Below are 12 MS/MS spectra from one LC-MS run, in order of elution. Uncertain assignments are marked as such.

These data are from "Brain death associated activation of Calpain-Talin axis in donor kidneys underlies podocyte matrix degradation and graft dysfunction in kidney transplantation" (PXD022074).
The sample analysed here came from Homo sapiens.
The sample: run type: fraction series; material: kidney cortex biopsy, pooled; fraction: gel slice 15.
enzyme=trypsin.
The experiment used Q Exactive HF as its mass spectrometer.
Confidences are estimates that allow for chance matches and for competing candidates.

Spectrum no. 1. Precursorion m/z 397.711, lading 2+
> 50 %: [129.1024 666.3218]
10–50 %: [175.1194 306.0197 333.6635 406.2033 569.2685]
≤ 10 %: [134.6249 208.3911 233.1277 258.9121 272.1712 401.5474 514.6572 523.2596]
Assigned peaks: y1 (175.1194); y6^2 (333.6635); y4 (406.2033); y5 (569.2685); y6 (666.3218)
Sequences that fit:
1) KPYGSSR (prob. 99%)
Elemental formula: C34H55N11O11 | Organism: Homo sapiens

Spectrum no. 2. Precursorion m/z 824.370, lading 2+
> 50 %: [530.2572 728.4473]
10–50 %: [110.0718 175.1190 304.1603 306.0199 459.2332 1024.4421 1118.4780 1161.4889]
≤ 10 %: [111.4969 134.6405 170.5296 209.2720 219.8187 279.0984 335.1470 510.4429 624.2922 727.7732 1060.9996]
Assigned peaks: Imm-H (110.0718); y1 (175.1190); y2 (304.1603); y4 (530.2572); b5 (624.2922); y9 (1024.4421); b10 (1118.4780); y10 (1161.4889)
Sequences that fit:
1) VSYHHGNHADPEER (prob. 90%)
Elemental formula: C69H98N24O24 | Organism: Homo sapiens

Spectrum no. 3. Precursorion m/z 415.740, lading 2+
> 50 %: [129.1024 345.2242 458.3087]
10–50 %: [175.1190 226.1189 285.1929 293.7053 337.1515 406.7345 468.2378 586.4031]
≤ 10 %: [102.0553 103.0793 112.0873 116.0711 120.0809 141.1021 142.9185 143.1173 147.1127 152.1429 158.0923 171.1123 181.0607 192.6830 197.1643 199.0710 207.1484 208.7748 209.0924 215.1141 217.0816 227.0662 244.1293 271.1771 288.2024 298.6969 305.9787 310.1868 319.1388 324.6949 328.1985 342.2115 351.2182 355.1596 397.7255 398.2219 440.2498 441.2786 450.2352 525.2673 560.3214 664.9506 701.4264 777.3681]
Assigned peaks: a1 (102.0553); Imm-R-NH3 (112.0873); int LG-CO (143.1173); y1-NH3 (158.0923); int LG (171.1123); y1 (175.1190); a2 (217.0816); b2-H2O (227.0662); int DK (244.1293); y2-NH3 (271.1771); y5-NH3^2 (285.1929); y2 (288.2024); y5^2 (293.7053); y3-NH3 (328.1985); y6-H2O^2 (342.2115); y3 (345.2242); y6^2 (351.2182); b3-H2O (355.1596); precursor-H2O^2 (406.7345); y4-NH3 (441.2786); y4 (458.3087); b5-H2O (525.2673); y5 (586.4031); y6 (701.4264)
Sequences that fit:
1) EDKLGIR (prob. 99%)
Elemental formula: C35H63N11O12

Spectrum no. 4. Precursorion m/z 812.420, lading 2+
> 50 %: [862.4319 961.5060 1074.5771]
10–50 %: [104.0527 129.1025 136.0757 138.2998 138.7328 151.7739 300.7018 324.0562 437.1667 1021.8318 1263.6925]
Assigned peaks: Imm-Y (136.0757); b4 (437.1667); y7 (862.4319); y8 (961.5060); y9 (1074.5771)
Sequences that fit:
1) GTYDILVTKDNQTR (prob. 90%)
Elemental formula: C69H114N20O25 | Organism: Homo sapiens

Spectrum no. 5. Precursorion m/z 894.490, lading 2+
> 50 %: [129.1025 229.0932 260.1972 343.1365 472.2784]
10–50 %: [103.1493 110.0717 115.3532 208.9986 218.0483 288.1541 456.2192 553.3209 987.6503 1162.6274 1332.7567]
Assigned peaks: y1-H2O (129.1025); b2 (229.0932); y2 (260.1972); int VTS (288.1541); b3 (343.1365); b4 (456.2192); y4 (472.2784); y12 (1332.7567)
Sequences that fit:
1) NNNLAVTSKFNIPDLK (prob. 90%)
Elemental formula: C79H130N22O25 | Organism: Homo sapiens

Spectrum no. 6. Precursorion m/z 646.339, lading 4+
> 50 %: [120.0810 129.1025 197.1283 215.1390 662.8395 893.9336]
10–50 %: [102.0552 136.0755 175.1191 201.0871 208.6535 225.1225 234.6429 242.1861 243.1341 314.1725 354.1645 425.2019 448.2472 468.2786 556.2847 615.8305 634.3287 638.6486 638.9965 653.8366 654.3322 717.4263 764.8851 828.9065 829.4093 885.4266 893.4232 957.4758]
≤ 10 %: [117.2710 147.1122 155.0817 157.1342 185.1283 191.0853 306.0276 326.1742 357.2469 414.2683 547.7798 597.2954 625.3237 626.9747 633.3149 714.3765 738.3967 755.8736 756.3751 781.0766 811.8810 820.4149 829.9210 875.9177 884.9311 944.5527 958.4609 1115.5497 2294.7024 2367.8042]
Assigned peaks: a1 (102.0552); Imm-F (120.0810); int AL-CO (157.1342); y1 (175.1191); int AL (185.1283); int EA (201.0871); a2 (215.1390); b2-H2O (225.1225); y3^2 (234.6429); int LK (242.1861); b2 (243.1341); int LEA (314.1725); b3-H2O (354.1645); b4-H2O (425.2019); y8^2 (448.2472); y3 (468.2786); y10^2 (556.2847); y12-H2O^2 (625.3237); y12^2 (634.3287); y13-H2O^2 (653.8366); y13-H2O^2 iso1 (654.3322); y13^2 (662.8395); y15-H2O^2 (755.8736); y15-NH3^2 (756.3751); y15^2 (764.8851); y16^2 (828.9065); y16^2 iso1 (829.4093); y17-NH3^2 (884.9311); y17-NH3^2 iso1 (885.4266); y18^2 (957.4758)
Sequences that fit:
1) ELEALLKEQGFGGVTDAIGADHRR (prob. 99%)
Elemental formula: C111H180N34O37 | Organism: Homo sapiens

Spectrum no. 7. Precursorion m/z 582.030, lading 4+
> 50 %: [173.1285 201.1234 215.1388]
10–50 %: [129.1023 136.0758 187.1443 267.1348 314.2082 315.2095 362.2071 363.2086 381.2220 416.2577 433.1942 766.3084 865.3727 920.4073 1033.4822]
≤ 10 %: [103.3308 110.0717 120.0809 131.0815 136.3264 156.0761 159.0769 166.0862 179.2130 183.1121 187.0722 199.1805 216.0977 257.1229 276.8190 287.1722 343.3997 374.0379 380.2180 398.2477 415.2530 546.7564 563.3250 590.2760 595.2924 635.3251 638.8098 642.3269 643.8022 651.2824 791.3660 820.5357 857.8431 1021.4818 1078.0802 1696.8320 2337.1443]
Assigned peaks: Imm-H (110.0717); Imm-Y (136.0758); y1 (156.0761); int SAG (216.0977); y2 (257.1229); int LLS (314.2082); int RAIG (398.2477); y7^2 (433.1942); y10^2 (546.7564); y11^2 (590.2760); y5 (651.2824); y6 (766.3084); b7 (791.3660); y7 (865.3727); b8 (920.4073); y9 (1021.4818); b9 (1033.4822)
Sequences that fit:
1) YDDRAIGELLSAGVVDQHETH (prob. 90%)
Elemental formula: C99H153N29O36 | Organism: Homo sapiens

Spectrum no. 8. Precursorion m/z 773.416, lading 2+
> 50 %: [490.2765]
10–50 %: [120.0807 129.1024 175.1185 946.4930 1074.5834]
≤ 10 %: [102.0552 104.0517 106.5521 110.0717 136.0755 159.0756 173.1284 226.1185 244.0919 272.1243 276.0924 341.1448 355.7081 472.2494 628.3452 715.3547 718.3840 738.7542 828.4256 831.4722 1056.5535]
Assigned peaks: Imm-F (120.0807); y1 (175.1185); b3 (272.1243); b4-H2O (341.1448); b5 (472.2494); y4 (490.2765); b7 (715.3547); y6 (718.3840); y7 (831.4722); y8 (946.4930); b10 (1056.5535); y9 (1074.5834)
Sequences that fit:
1) GDVSLKDIIDPAFR (prob. 99%)
Elemental formula: C69H112N18O22 | Organism: Homo sapiens

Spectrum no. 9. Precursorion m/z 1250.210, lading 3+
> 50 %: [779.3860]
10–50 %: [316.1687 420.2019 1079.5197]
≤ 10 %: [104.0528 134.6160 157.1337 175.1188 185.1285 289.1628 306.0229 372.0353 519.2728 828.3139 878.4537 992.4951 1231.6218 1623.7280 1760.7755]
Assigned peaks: Imm-M (104.0528); a2 (157.1337); y1 (175.1188); b2 (185.1285); y2 (289.1628); b3 (316.1687); y3 (420.2019); y4 (519.2728); y6 (779.3860); y7 (878.4537); y8 (992.4951); y9 (1079.5197); y15-CH4SO (1623.7280)
Sequences that fit:
1) AIMMASQSLMC[+57.0215]GHQDVMVAGGM[+15.9949]ESMSNVPYVMNR (prob. 35%)
2) AIMMASQSLMC[+57.0215]GHQDVM[+15.9949]VAGGMESMSNVPYVMNR (prob. 25%)
3) AIMMASQSLMC[+57.0215]GHQDVMVAGGMESM[+15.9949]SNVPYVMNR (prob. 15%)
4) AIMMASQSLM[+15.9949]C[+57.0215]GHQDVMVAGGMESMSNVPYVMNR (prob. 5%)
Positional isomers that this scan does not fully resolve.
Organism: Homo sapiens

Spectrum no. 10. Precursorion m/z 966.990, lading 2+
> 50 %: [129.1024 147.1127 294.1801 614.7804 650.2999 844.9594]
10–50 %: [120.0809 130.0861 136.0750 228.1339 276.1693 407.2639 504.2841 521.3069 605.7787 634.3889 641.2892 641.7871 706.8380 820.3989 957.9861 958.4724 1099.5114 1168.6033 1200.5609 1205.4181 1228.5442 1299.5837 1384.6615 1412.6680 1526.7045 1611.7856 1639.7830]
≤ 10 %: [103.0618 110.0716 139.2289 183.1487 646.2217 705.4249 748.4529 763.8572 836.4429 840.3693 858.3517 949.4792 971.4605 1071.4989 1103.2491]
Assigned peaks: Imm-F (120.0809); y1-H2O (129.1024); y1-NH3 (130.0861); y1 (147.1127); int LN (228.1339); y2-H2O (276.1693); y2 (294.1801); y3 (407.2639); y4-NH3 (504.2841); y4 (521.3069); b10-H2O^2 (605.7787); b10^2 (614.7804); y5 (634.3889); b11-H2O^2 (641.2892); b11-NH3^2 (641.7871); b11^2 (650.2999); y6 (705.4249); b12^2 (706.8380); b13^2 (763.8572); b14^2 (820.3989); y14-NH3^2 (836.4429); b7-H2O (840.3693); y14^2 (844.9594); b7 (858.3517); precursor-H2O^2 (957.9861); precursor-NH3^2 (958.4724); b8 (971.4605); b9 (1099.5114); a10 (1200.5609); b10 (1228.5442); b11 (1299.5837); b12 (1412.6680); b13 (1526.7045); b14 (1639.7830)
Sequences that fit:
1) EDNQTNRLQEALNLFK (prob. 99%)
Elemental formula: C82H133N25O29 | Organism: Homo sapiens

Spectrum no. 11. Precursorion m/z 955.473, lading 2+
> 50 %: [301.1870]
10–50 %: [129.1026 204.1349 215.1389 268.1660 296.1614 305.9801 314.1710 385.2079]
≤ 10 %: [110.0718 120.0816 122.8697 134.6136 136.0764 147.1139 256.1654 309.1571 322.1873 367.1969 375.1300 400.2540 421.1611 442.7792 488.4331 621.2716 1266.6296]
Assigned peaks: Imm-F (120.0816); y1-H2O (129.1026); Imm-Y (136.0764); y1 (147.1139); y2 (204.1349); a2 (215.1389); int LAA (256.1654); b3-H2O (296.1614); y3 (301.1870); b3 (314.1710); b4-H2O (367.1969); int VC[+57.0215]D (375.1300); b4 (385.2079); y4 (400.2540); y11 (1266.6296)
Sequences that fit:
1) ELAAVC[+57.0215]DVFVENYVPGK (prob. 90%)
Elemental formula: C86H132N20O27S | Organism: Homo sapiens

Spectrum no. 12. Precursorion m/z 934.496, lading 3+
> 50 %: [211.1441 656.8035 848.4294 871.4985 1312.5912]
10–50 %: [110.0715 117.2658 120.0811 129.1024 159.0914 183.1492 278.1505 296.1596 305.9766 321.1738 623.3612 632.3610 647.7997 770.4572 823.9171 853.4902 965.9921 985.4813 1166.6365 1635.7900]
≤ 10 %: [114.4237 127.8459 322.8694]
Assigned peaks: Imm-H (110.0715); b3-H2O^2 (120.0811); y1-H2O (129.1024); Imm-W (159.0914); int PI-CO (183.1492); int PI (211.1441); int TPP-H2O (278.1505); int TPP (296.1596); y3 (321.1738); b12-H2O^2 (623.3612); b12^2 (632.3610); y11-H2O^2 (647.7997); y11^2 (656.8035); b7 (770.4572); y7 (848.4294); b8-H2O (853.4902); b8 (871.4985); y17^2 (965.9921); y8 (985.4813); b11 (1166.6365); y11 (1312.5912); y14 (1635.7900)
Sequences that fit:
1) KAGWTIITPPTPIIPDDHPLWMSSK (prob. 90%)
Elemental formula: C131H201N31O35S | Organism: Homo sapiens